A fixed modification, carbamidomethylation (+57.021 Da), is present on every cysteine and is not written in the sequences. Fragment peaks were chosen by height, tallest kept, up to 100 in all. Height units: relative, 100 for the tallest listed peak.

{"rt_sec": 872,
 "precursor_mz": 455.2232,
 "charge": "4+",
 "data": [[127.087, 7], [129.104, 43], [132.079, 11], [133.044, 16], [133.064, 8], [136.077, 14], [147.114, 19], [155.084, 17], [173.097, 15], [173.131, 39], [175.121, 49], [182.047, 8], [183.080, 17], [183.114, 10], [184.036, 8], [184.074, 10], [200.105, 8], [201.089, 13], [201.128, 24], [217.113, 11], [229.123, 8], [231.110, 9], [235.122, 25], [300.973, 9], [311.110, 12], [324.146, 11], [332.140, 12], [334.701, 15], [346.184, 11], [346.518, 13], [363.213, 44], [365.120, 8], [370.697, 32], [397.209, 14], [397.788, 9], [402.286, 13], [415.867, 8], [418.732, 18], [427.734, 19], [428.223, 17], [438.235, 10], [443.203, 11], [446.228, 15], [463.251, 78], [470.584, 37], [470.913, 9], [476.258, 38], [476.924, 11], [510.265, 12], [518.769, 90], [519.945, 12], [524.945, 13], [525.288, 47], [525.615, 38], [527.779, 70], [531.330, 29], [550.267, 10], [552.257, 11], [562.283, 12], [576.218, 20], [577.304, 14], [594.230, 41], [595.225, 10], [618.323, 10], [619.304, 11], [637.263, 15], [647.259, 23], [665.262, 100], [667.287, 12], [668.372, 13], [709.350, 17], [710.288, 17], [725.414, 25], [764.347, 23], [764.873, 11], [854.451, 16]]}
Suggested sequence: HPDEDAVEAEGHEVKR, very high, 99%
Modifications: none; Error: +16.3 ppm; Organism: Homo sapiens; Residues whose order the peaks leave open: H1-P2, D3-D5, V14-K15
Peaks accounted for: [(175.121, "y1"), (217.113, "b2-H2O"), (235.122, "b2"), (332.140, "b3-H2O"), (334.701, "y5++"), (363.213, "y6++"), (402.286, "y3"), (418.732, "y7-H2O++"), (427.734, "y7++"), (463.251, "y8++"), (518.769, "y9-H2O++"), (527.779, "y9++"), (531.330, "y4"), (576.218, "b5-H2O"), (577.304, "y10++"), (594.230, "b5"), (637.263, "a6"), (647.259, "b6-H2O"), (665.262, "b6"), (725.414, "y6"), (854.451, "y7")]

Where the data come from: Origin (species): Homo sapiens. Conditions of this sample: strain: HK-2; material: cells; treatment: sodium oxalate. The peptides come from proteins digested with trypsin. Instrument and fragmentation method: Q Exactive, HCD.